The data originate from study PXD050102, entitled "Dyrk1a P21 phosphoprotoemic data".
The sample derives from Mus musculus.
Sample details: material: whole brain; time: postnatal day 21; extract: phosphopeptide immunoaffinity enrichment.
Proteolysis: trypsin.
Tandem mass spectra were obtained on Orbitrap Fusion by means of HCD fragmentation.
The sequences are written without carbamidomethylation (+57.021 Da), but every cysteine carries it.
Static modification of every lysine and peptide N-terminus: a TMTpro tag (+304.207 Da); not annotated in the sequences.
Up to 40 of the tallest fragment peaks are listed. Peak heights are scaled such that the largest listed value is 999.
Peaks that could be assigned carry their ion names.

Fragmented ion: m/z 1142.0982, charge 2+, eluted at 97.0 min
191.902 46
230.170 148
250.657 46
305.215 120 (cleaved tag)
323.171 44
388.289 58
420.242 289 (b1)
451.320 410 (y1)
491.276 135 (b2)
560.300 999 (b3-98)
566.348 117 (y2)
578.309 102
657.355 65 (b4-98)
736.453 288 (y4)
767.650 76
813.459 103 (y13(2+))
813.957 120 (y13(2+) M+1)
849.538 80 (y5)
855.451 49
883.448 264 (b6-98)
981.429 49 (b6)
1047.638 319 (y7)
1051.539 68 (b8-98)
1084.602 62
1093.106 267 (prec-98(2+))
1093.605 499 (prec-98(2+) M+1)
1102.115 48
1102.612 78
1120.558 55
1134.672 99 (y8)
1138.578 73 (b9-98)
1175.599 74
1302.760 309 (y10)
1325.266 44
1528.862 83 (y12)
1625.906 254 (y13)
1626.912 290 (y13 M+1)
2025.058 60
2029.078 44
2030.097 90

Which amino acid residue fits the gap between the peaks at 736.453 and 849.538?
Peak-to-peak difference 113.085; matches leucine or isoleucine (L/I), residue mass 113.084.

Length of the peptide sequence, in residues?
Residue count: 16.

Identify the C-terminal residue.
K, that is, lysine.

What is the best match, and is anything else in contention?
DAS[+79.9663]PPEPASPTIGLDK
Confidence: 99%
Also possible: none